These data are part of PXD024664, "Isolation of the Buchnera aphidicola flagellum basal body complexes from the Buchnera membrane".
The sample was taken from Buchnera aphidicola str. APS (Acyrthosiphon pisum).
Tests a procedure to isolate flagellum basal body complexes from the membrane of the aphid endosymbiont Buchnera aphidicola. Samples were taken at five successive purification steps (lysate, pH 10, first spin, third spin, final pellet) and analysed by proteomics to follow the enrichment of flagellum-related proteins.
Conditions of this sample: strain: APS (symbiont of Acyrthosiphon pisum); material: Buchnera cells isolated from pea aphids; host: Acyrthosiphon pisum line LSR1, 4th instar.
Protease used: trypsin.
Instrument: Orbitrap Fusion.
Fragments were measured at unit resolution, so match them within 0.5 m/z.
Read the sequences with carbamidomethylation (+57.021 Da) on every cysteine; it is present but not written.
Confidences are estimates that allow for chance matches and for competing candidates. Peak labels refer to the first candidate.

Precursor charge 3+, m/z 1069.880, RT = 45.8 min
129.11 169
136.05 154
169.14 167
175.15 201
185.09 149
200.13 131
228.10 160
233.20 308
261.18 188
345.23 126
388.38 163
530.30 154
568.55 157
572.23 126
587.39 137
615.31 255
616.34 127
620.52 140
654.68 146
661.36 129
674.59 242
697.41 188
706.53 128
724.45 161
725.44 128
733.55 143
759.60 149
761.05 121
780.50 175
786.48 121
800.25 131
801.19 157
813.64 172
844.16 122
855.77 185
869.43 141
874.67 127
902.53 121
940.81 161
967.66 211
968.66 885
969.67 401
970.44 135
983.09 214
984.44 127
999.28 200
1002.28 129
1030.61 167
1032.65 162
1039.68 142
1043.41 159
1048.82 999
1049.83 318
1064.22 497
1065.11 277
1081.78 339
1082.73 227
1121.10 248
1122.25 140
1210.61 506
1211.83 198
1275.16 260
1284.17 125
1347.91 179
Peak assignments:
| m/z | ion |
|---|---|
| 968.66 | y9 |
| 969.67 | y9 13C |
| 1081.78 | y10 |
| 233.20 | a2 |
| 674.59 | y12(2+) |
| 1082.73 | y10 13C |
| 175.15 | y1 |
| 261.18 | b2 |
| 1347.91 | y12 |
| 136.05 | imm(Y) |
| 530.30 | b5-H2O |
| 661.36 | b6 |
| 1002.28 | y17(2+) |
| 874.67 | b15(2+) |
Sequence: M(ox)IETGIKEESAYYESLHELPLIANTIAR, probability 90%
Share of listed intensity explained: 27%
Cleavages seen: 8 of 27
From protein: Ketol-acid reductoisomerase (NADP(+)) (ilvC, P57655)
Location: 375-402
Measured neutral mass: 3206.618 Da